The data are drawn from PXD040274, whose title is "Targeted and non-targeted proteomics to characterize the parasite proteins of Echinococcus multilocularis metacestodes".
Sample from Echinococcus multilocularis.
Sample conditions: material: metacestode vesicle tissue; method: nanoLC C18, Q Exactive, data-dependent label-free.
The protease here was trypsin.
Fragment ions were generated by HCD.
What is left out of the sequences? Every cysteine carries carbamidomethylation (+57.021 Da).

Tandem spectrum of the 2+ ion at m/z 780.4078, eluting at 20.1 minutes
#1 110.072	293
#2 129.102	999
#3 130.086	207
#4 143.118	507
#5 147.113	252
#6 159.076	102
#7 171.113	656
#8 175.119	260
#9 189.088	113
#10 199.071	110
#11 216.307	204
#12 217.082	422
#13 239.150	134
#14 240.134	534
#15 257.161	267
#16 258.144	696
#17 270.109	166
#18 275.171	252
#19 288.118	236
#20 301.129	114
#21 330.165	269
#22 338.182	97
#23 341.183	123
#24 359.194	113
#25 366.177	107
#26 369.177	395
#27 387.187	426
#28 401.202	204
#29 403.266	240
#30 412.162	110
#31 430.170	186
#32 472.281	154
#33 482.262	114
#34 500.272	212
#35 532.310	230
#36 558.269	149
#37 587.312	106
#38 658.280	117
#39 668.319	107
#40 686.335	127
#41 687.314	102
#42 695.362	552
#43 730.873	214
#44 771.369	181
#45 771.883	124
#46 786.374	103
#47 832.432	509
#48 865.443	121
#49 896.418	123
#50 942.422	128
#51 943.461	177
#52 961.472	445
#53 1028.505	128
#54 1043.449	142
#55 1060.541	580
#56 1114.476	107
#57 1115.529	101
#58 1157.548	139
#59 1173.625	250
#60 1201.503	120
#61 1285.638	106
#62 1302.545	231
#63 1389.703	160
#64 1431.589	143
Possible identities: {"VASEIVEHYEKQK": "99%"}
Formula: C69H110N18O23
Monoisotopic mass: 1558.7991 Da
Source protein: Hypoxanthine phosphoribosyltransferase (EmuJ_000758800, A0A068YCV1)
Taxon: Echinococcus multilocularis
Stretches of unproven order: none
Peaks accounted for: 110.072 (immonium H), 129.102 (y1-H2O), 130.086 (y1-NH3), 143.118 (a2), 147.113 (y1), 159.076 (internal AS), 171.113 (b2), 189.088 (internal SE-CO), 199.071 (internal SE-H2O), 217.082 (internal SE), 240.134 (b3-H2O), 257.161 (y2-H2O), 258.144 (b3), 270.109 (internal ASE-H2O), 275.171 (y2), 288.118 (internal ASE), 301.129 (internal HY), 330.165 (internal SEI), 359.194 (a4), 366.177 (internal VEH), 369.177 (b4-H2O), 387.187 (b4), 401.202 (internal ASEI), 403.266 (y3), 412.162 (internal EHY-H2O), 430.170 (internal EHY), 482.262 (b5-H2O), 500.272 (b5), 532.310 (y4), 558.269 (internal HYEK), 587.312 (y9++), 730.873 (y12++), 832.432 (y6), 865.443 (b8), 943.461 (y7-H2O), 961.472 (y7), 1028.505 (b9), 1060.541 (y8), 1157.548 (b10), 1173.625 (y9), 1285.638 (b11), 1389.703 (y11)